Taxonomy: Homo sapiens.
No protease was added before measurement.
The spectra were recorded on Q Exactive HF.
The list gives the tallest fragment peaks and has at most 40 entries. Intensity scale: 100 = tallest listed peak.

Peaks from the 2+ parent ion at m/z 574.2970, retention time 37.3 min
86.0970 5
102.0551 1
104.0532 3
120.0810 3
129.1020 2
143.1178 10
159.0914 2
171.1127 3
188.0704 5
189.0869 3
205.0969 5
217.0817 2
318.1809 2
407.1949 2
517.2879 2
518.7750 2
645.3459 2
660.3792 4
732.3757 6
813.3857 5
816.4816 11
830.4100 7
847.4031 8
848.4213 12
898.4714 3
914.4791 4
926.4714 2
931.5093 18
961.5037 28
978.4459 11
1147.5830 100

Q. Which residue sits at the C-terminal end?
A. Tryptophan, symbol W.

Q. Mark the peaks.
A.
205.0969  y(1)
318.1809  y(2)
660.3792  y(5)
816.4816  y(6)
931.5093  y(7)
217.0817  b(2)
830.4100  b(7)
914.4791  y(7)-NH3
813.3857  b(7)-NH3
407.1949  b(7)-NH3++
926.4714  b(8)-NH3
189.0869  a(2)
1147.5830  precursor
86.0970  imm L/I
102.0551  imm E
159.0914  imm W

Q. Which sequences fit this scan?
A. SEDRSVRIW, 0.99
Likely co-fragmented peptide: AVMDSQGRVW [z=2] - b(2) 171.1127, y(4) 517.2879, y(5) 645.3459, y(6) 732.3757, y(7) 847.4031, y(8) 978.4459